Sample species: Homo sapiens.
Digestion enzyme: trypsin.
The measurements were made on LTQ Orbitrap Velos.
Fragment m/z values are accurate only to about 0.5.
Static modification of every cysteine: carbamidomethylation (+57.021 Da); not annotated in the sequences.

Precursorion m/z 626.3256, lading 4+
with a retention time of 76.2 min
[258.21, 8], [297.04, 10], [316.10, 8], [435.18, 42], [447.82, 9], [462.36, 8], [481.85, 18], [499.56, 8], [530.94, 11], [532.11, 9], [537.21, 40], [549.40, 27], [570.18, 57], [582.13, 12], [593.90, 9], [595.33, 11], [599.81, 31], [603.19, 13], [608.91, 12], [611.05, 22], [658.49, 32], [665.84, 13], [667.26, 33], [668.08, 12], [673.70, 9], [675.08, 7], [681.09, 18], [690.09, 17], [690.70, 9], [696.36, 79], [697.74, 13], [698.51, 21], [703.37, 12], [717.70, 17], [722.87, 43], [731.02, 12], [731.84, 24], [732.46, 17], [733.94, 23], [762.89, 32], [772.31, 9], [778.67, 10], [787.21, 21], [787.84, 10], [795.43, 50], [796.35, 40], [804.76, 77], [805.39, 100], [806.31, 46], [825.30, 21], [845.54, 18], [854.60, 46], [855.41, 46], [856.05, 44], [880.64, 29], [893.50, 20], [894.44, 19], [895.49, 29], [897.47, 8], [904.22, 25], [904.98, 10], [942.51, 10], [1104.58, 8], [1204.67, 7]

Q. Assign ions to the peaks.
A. 435.18 y3 +PYR, 582.13 y4 +F, 1204.67 y9, 667.26 y10++ +E, 731.84 y11++ +Q, 805.39 y12++ +F, 854.60 y13++ +V, 570.18 y13+++, 904.22 y14++ +V, 549.40 b4, 696.36 b5 +F, 795.43 b6 +V, 447.82 b7++ +V, 772.31 b12++, 942.51 y7-H2O, 762.89 b12-H2O++, 537.21 y12+++ or y8++, 603.19 y9++ or y14+++

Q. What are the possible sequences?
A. RYNDFVVFQEMLLHKFPYR
Conf.: near certain